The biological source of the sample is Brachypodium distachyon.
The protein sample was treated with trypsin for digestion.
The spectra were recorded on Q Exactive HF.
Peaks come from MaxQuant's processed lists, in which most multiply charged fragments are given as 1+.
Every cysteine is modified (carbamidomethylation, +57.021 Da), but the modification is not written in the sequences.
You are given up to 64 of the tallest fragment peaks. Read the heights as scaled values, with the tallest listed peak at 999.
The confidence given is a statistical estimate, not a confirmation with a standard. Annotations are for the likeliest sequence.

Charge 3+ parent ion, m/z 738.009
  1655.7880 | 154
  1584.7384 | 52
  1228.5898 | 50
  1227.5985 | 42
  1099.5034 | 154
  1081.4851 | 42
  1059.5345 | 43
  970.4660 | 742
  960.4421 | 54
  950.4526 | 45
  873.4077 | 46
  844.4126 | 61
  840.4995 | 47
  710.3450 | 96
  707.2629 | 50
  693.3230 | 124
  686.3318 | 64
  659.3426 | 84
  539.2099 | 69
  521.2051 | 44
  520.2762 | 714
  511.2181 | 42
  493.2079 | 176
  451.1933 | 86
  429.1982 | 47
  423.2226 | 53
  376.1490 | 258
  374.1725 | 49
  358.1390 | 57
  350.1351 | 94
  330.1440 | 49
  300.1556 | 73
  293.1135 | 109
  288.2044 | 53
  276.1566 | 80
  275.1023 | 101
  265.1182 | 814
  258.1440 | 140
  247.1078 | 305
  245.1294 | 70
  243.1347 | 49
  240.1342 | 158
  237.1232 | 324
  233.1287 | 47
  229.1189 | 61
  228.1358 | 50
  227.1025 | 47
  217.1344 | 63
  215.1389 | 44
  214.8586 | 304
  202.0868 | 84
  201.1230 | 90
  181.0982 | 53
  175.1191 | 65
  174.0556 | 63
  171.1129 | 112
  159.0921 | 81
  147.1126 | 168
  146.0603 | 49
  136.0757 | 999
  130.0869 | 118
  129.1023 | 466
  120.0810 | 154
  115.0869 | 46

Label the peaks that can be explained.
Imm-Y = 136.0757, a2 = 265.1182, y7 = 970.4660, y4 = 520.2762, y1-H2O = 129.1023, b3-H2O = 376.1490, y1 = 147.1126, y8 = 1099.5034, Imm-F = 120.0810, y13 = 1655.7880, y2-H2O = 258.1440, y5-NH3 = 693.3230, y1-NH3 = 130.0869, b2 = 293.1135, b2-H2O = 275.1023, y5 = 710.3450, int YAD = 350.1351, int DL-CO = 201.1230, int PYW[Trp->Kynurenin] = 451.1933, Imm-W = 159.0921, y2 = 276.1566, int ADL = 300.1556, int PF = 245.1294, b4-H2O = 539.2099, int PF-CO = 217.1344, int DL = 229.1189, y15(2+) = 960.4421, y3 = 423.2226, y12 = 1584.7384, int LE = 243.1347, int PFE = 374.1725, int EP = 227.1025, int ADLE = 429.1982, y6 = 873.4077, int LE-CO = 215.1389, y8-H2O = 1081.4851, y9 = 1227.5985

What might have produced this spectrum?
EYTYADLEKEPYW[Trp->Kynurenin]PFEK (probable)